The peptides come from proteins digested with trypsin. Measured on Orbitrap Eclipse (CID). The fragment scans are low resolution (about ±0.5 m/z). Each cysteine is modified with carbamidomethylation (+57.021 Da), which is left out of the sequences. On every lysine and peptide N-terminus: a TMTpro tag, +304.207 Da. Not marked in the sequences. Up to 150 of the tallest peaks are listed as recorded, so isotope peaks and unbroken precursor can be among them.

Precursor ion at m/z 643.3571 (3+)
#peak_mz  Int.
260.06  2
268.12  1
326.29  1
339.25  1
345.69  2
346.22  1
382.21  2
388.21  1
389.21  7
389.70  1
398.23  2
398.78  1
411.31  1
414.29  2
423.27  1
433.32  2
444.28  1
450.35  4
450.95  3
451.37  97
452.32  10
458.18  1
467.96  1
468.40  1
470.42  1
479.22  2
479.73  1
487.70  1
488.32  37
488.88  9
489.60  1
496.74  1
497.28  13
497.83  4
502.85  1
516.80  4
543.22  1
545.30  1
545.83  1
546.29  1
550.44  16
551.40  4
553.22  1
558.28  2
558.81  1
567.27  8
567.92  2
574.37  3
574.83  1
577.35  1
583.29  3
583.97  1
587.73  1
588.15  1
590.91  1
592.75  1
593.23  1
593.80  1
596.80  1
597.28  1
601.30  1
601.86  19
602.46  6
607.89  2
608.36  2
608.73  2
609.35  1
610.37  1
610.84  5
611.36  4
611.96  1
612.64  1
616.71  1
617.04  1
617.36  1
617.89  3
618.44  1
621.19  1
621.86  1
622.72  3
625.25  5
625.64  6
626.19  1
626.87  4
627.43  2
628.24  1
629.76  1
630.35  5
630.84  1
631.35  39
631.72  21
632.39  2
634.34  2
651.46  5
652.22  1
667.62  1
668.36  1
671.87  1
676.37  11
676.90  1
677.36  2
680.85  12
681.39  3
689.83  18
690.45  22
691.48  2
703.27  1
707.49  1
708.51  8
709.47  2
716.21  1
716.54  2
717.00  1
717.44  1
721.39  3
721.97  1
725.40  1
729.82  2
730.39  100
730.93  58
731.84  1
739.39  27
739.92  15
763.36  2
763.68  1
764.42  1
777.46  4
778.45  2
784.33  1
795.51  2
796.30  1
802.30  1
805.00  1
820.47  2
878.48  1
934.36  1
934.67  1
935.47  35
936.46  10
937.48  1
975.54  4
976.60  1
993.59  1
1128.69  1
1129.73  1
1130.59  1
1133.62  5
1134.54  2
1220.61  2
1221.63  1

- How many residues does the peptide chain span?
  14 residues in total.

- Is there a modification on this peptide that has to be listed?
  None to report.

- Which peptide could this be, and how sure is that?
  QSGVSGDPTSGTVK, 0.99

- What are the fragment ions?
  m/z 451.37: y1
m/z 452.32: y1 isotope
m/z 488.32: y7-H2O(2+)
m/z 497.28: y7(2+)
m/z 516.80: b8(2+)
m/z 550.44: y2
m/z 551.40: y2 isotope
m/z 558.28: b9-H2O(2+)
m/z 567.27: b9(2+)
m/z 574.37: y9-H2O(2+)
m/z 583.29: y9(2+)
m/z 601.86: b10-H2O(2+)
m/z 610.84: b10(2+)
m/z 617.89: y10-H2O(2+)
m/z 630.35: b11-H2O(2+)
m/z 651.46: y3
m/z 676.37: b4 or y11(2+)
m/z 680.85: b12-H2O(2+)
m/z 689.83: b12(2+)
m/z 708.51: y4
m/z 709.47: y4 isotope
m/z 730.39: b13-H2O(2+)
m/z 739.39: b13(2+) or y13-H2O(2+)
m/z 763.36: b5
m/z 777.46: y5-H2O
m/z 778.45: y5-H2O isotope
m/z 795.51: y5
m/z 935.47: b7
m/z 936.46: b7 isotope
m/z 1133.62: b9
m/z 1134.54: b9 isotope
m/z 1220.61: b10
m/z 1221.63: b10 isotope

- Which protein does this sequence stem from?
  Secreted protein (KY5_7878, A0A291QN11), residues 158 to 171.

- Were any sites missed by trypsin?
  Zero.

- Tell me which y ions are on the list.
  y1, y2, y3, y4, y5, y7 and y9.

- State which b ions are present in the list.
  b5, b7, b8, b9, b10 and b12.